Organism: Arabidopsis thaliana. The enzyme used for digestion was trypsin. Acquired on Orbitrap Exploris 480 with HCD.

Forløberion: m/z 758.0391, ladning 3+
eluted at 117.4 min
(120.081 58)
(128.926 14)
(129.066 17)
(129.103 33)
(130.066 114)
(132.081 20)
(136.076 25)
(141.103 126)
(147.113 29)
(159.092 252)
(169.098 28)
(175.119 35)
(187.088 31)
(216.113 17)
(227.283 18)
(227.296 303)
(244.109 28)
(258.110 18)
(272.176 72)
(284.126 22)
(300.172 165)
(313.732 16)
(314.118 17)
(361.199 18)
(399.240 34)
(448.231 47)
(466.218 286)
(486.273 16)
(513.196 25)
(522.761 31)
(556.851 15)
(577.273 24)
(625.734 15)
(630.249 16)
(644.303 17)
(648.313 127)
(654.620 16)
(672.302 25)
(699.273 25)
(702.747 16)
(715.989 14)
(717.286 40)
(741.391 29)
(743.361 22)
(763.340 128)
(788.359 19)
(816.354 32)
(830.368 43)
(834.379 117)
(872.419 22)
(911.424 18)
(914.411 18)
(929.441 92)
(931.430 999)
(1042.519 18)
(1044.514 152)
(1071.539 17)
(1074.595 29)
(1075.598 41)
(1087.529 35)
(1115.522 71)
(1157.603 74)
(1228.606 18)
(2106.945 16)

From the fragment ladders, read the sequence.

Since the precursor at m/z 758.0391 has charge 3+, its neutral mass is 2271.095 Da.

We read the y series from the C-terminus, starting from water plus a proton (19.018):
y1 175.119: +156.101 = R
y2 361.199: +186.080 = W
y3 448.231: +87.032 = S
y4 577.273: +129.042 = E
y5 648.313: +71.040 = A
y6 763.340: +115.027 = D
y7 834.379: +71.039 = A
y8 931.430: +97.051 = P
y9 1044.514: +113.084 = L/I
y10 1157.603: +113.089 = L/I
Final y -> MH+: 1114.50 = a gap, left open

b series | from N-terminus | start H+ (1.007):
b2 300.172: +299.165 = a gap (could be L/I + W, in either order)
b3 399.240: +99.068 = V
b4 486.273: +87.033 = S
b? 872.419: +386.146 = a gap, left open
b? 929.441: +57.022 = G
b? 1115.522: +186.081 = W
b? 1228.606: +113.084 = L/I

These singly charged ions give only part of the sequence: <gap 299.165>VS<gap 386.146>GWLLPADAESWR. Any L could be I.

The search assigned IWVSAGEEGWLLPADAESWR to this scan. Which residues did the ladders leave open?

299.165 Da is IW, whose residues add up to 299.163.
386.146 Da is AGEE, whose residues add up to 386.144.
The peptide's calculated mass is 2271.096 Da.

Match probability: 0.99
What each peak is: 175.119: y1 | 361.199: y2 | 448.231: y3 | 577.273: y4 | 648.313: y5 | 763.340: y6 | 834.379: y7 | 931.430: y8 | 466.218: y8 2+ | 1044.514: y9 | 522.761: y9 2+ | 1157.603: y10 | 300.172: b2 | 399.240: b3 | 486.273: b4 | 872.419: b8 | 929.441: b9 | 1115.522: b10 | 1228.606: b11 | 914.411: y8-NH3 | 911.424: b9-H2O | 272.176: a2 | 1087.529: a10 | 129.066: int(AG) | 141.103: int(PA-CO) | 169.098: int(PA) | 216.113: int(GW-CO) | 244.109: int(GW) | 258.110: int(AGE) | 284.126: int(PAD) | 159.092: W immonium